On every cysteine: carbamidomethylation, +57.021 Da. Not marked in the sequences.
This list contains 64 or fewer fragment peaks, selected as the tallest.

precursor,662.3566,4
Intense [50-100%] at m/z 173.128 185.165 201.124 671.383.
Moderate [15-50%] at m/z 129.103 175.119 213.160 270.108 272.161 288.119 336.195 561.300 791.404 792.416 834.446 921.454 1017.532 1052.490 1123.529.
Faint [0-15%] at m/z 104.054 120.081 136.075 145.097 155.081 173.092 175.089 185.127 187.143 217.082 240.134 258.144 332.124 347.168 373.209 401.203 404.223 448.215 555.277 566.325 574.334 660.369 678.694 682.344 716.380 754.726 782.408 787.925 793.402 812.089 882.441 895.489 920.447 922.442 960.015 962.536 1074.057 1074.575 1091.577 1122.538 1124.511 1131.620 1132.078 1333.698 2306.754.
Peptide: VIATDIN(deam)ESKLQELEKYPGIQTR
Confidence: 95%
Runners-up: -
Formula: C116H192N30O40 | Theoretical neutral mass: 2645.3912 Da | Explained intensity: 54% | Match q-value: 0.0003 | Source protein: Dehydrogenase/reductase SDR family member 6 (BDH2, Q9BUT1) | Position in protein: 33-55 | Measured neutral mass: 2645.397 Da
Peak annotations: 136.075 immonium Y, 145.097 internal AT-CO, 155.081 internal PG, 173.092 internal AT, 175.119 y1, 185.127 internal IA, 185.165 a2, 213.160 b2, 217.082 internal TD, 240.134 internal EK-H2O, 258.144 internal EK, 270.108 internal ATD-H2O, 288.119 internal ATD, 336.195 y6^2, 401.203 internal IATD, 404.223 y3, 574.334 y5, 671.383 y6, 678.694 y17^3, 716.380 y18^3, 754.726 y19^3, 787.925 y13^2, 812.089 y21^3, 834.446 y7, 895.489 y15^2, 960.015 y16^2, 962.536 y8, 1017.532 y17^2, 1074.057 y18^2, 1074.575 y9-NH3, 1091.577 y9, 1333.698 y11

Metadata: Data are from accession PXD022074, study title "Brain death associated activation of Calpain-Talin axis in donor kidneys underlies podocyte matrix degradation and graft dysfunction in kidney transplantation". The sample was sourced from Homo sapiens. Conditions of this sample: run type: fraction series; material: kidney cortex biopsy, pooled; fraction: gel slice 19. Proteins were subjected to digestion with trypsin. Measured on Q Exactive HF.